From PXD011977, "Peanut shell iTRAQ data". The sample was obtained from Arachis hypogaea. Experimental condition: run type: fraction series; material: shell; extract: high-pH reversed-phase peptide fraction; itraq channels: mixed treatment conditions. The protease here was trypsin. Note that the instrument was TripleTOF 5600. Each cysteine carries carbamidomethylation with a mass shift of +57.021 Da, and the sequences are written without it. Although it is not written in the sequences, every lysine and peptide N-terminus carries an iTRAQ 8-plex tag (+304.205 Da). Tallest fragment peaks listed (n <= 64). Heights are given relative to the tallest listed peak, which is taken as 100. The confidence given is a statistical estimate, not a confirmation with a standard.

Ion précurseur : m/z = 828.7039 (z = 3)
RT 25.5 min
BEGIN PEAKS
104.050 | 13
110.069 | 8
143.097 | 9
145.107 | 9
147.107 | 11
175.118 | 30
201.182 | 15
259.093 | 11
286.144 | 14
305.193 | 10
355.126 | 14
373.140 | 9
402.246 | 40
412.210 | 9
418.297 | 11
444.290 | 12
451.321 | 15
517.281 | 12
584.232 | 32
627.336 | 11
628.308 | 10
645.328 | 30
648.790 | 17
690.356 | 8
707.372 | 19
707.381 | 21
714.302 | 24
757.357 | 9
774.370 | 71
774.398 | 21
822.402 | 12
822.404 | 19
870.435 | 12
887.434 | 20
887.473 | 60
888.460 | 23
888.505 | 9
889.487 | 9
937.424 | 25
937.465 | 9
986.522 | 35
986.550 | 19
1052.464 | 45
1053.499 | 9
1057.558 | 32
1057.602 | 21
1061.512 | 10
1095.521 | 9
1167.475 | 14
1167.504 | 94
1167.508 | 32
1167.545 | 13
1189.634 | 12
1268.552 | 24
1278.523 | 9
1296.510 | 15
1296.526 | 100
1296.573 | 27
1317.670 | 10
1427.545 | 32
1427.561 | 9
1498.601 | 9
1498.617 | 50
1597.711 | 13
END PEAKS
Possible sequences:
  RMDDDDDEMAVIEQDVQR [0.99]
Modified residues: only the fixed ones | Formula: C92[13C]7H162N29[15N]O40S2 | Calculated mass: 2483.1211 Da | Precursor mass error: -12.6 ppm | Share of listed intensity explained: 47% | Bonds covered: 14 of 17 | Residues whose order the peaks leave open: R1-D3, V16-Q17
Fragment ions: 175.118 y1, 402.246 y3, 517.281 y4, 645.328 y5, 774.370 y6, 887.473 y7, 986.522 y8, 1057.558 y9, 1317.670 y11, 707.381 b3, 822.404 b4, 937.424 b5, 1052.464 b6, 1167.475 b7, 1296.526 b8, 1427.561 b9, 714.302 b9^2, 1498.601 b10, 628.308 y5-NH3, 757.357 y6-NH3, 870.435 y7-NH3, 690.356 b3-NH3, 1278.523 b8-H2O, 104.050 imm(M)